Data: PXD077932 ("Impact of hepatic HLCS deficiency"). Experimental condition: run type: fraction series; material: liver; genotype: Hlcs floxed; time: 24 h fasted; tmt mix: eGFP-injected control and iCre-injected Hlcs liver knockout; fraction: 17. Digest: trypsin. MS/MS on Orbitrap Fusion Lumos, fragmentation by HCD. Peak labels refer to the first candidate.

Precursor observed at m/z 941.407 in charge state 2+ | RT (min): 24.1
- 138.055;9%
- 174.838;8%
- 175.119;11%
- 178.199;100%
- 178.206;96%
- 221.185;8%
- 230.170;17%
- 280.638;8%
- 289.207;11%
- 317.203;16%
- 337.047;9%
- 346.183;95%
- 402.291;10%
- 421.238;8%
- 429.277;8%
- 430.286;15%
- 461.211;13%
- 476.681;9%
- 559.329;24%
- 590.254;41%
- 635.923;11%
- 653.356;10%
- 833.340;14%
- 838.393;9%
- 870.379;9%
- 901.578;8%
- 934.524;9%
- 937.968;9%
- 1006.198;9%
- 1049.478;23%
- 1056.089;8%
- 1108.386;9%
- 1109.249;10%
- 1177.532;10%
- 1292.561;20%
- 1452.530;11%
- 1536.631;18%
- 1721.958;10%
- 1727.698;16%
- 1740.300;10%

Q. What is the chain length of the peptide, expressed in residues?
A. 14 residues in total.

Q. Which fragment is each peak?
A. {"y1 +R": 175.119, "y3 +GN": 346.183, "y4 +N[+0.9840]": 461.211, "y5 +E": 590.254, "y7 +QD": 833.340, "y12": 1452.530, "b1 +[+229.1629]-S": 317.203, "b2 +I": 430.286, "b3 +E": 559.329, "b7": 1049.478, "b8 +Q": 1177.532, "b9 +D": 1292.561, "b11 +EN[+0.9840]": 1536.631, "a1": 289.207, "a2": 402.291, "cleaved tag": 230.170}

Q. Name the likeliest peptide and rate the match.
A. {"[+229.1629]-SIEQSC[+57.0215]DQDEN[+0.9840]GNR": "99%"}

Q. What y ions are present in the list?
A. y1, y3, y4, y5, y7 and y12.

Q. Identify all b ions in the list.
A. b1, b2, b3, b7, b8, b9 and b11.

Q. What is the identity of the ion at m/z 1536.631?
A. The peak at m/z 1536.631 is the ion b11, which here means the first 11 residues (SIEQSCDQDEN), charge 1+.